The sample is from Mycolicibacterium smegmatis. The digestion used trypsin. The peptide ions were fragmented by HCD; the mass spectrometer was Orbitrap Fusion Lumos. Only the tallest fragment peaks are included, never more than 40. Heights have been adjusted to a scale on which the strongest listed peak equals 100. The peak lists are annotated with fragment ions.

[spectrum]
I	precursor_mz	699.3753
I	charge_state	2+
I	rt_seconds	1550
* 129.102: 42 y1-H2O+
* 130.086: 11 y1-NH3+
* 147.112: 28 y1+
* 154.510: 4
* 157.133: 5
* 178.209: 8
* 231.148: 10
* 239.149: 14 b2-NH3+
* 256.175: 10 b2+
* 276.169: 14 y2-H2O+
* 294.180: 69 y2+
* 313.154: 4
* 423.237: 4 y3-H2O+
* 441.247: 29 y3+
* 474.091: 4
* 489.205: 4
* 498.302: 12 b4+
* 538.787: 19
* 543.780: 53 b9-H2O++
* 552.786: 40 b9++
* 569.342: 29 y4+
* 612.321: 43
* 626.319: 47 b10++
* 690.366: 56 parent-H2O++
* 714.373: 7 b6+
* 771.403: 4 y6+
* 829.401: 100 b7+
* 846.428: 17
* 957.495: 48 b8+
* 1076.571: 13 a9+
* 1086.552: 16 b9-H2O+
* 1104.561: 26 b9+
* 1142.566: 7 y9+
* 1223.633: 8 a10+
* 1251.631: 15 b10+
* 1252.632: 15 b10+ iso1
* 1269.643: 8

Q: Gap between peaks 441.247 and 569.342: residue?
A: A difference of 128.095 is observed; it matches lysine (K), residue mass 128.095.

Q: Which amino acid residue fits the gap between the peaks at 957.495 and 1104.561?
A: The residue mass of phenylalanine (F) is 147.068, which matches the gap of 147.066.

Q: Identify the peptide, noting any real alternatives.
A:
- VRLEESDKFFK (99%)